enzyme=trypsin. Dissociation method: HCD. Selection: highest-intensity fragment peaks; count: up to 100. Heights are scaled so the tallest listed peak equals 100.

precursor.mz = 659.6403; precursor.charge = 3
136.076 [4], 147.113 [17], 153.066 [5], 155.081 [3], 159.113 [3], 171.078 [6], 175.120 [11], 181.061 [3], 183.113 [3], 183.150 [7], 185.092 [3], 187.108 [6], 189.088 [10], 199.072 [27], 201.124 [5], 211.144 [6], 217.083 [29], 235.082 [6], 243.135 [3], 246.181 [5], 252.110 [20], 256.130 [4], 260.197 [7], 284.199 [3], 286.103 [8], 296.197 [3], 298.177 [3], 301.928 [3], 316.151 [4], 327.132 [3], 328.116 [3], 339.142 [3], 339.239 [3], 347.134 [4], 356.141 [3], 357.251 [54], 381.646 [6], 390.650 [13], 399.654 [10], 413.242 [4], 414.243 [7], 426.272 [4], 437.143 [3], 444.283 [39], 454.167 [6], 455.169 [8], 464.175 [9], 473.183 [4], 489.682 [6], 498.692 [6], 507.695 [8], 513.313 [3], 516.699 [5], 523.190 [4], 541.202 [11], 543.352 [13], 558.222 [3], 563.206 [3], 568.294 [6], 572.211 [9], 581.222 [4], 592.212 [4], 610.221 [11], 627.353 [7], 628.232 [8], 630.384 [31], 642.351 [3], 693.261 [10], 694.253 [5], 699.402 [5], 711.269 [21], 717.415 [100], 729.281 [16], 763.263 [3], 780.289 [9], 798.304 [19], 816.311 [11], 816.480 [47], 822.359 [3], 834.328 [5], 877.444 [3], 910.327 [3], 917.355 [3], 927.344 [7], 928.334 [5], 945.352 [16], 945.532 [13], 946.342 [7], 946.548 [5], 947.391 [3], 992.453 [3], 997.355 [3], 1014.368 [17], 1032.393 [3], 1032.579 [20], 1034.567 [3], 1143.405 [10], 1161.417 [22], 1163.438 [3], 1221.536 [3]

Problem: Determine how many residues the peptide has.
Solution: 19 residues long.

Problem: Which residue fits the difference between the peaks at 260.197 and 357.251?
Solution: Observed 97.054, residue mass 97.053, matched to proline (P).

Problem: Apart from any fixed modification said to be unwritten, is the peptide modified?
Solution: The answer is no.

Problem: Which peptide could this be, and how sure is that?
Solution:
1) NHSDSSTSESEVSSVSPLK | 99%

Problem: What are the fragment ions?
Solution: 147.113 (y1); 159.113 (int. VS-CO); 171.078 (int. ST-H2O); 183.150 (int. PL-CO); 185.092 (int. SP); 187.108 (int. VS); 189.088 (int. ST); 199.072 (int. SE-H2O); 211.144 (int. PL); 217.083 (int. SE); 235.082 (b2-NH3); 252.110 (b2); 260.197 (y2); 298.177 (int. SPL); 316.151 (int. SEV); 339.142 (b3); 339.239 (y3-H2O); 356.141 (b7-H2O++); 357.251 (y3); 399.654 (b8-H2O++); 426.272 (y4-H2O); 437.143 (b4-NH3); 444.283 (y4); 454.167 (b4); 464.175 (b9-H2O++); 473.183 (b9++); 507.695 (b10-H2O++); 516.699 (b10++); 523.190 (b5-H2O); 541.202 (b5); 543.352 (y5); 572.211 (b11-H2O++); 581.222 (b11++); 610.221 (b6-H2O); 628.232 (b6); 630.384 (y6); 699.402 (y7-H2O); 711.269 (b7-H2O); 717.415 (y7); 729.281 (b7); 798.304 (b8-H2O); 816.311 (b8); 816.480 (y8); 927.344 (b9-H2O); 928.334 (b9-NH3); 945.352 (b9); 945.532 (y9); 1014.368 (b10-H2O); 1032.393 (b10)

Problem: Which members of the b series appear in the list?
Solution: b2, b3, b4, b5, b6, b7, b8, b9, b10 and b11.

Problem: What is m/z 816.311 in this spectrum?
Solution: m/z 816.311 is labelled b8, which refers to the first 8 residues (NHSDSSTS), charge 1+.

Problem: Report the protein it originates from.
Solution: Serine/threonine-protein phosphatase 4 regulatory subunit 2 (PPP4R2, Q9NY27), residues 211 to 229.